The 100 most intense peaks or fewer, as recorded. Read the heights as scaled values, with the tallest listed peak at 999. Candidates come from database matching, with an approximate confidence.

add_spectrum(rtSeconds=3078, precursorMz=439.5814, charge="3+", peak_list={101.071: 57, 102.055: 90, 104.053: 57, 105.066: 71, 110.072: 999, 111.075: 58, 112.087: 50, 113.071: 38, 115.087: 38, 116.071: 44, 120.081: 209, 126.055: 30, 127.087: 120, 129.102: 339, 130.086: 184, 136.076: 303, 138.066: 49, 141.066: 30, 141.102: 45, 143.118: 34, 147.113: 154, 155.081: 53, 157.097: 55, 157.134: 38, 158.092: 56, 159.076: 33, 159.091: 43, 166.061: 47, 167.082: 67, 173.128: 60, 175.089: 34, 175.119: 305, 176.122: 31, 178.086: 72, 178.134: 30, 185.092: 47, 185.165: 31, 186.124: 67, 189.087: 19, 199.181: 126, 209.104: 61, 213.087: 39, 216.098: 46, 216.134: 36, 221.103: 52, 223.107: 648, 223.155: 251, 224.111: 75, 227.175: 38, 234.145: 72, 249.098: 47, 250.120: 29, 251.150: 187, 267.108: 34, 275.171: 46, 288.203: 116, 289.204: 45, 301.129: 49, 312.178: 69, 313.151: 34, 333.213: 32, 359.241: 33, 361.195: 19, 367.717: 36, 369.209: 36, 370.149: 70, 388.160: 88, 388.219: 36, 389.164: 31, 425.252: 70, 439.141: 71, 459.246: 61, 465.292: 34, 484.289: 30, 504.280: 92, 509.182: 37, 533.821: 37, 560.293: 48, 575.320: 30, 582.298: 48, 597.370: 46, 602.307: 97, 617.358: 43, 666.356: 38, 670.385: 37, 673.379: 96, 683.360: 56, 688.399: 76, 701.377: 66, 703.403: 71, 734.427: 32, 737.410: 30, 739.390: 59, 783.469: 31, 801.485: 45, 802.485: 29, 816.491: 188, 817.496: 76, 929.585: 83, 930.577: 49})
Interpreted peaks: [(147.113, "y1 +K"), (234.145, "y2 +S"), (333.213, "y3 +V"), (703.403, "y6 +VRD"), (816.491, "y7 +L"), (929.585, "y8 +L"), (465.292, "y8 2+"), (533.821, "y9 2+ +H"), (388.160, "b3 +SYH"), (129.102, "y1-H2O"), (130.086, "y1-NH3"), (216.134, "y2-H2O"), (370.149, "b3-H2O"), (223.107, "a2"), (484.289, "int LVRD"), (110.072, "imm. H"), (112.087, "imm. R-NH3"), (136.076, "imm. Y"), (111.075, "imm. H 13C"), (224.111, "a2 13C"), (389.164, "b3 13C"), (817.496, "y7 13C")]
Ranked matches:
- SYHLLVRDVSK, 99%
PTMs: none | Calculated mass: 1315.7248 Da | Precursor error: -1.9 ppm | Explained intensity: 44% | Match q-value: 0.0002 | Measured neutral mass: 1315.722 Da

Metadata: Organisms in this study: Homo sapiens and Mus musculus. Sample conditions: strain: Pan02 (pancreatic cancer cell line); material: exosomes from cell culture supernatant; extract: sequential ultracentrifugation, tryptic digest. Digestion: trypsin. Acquired with HCD fragmentation.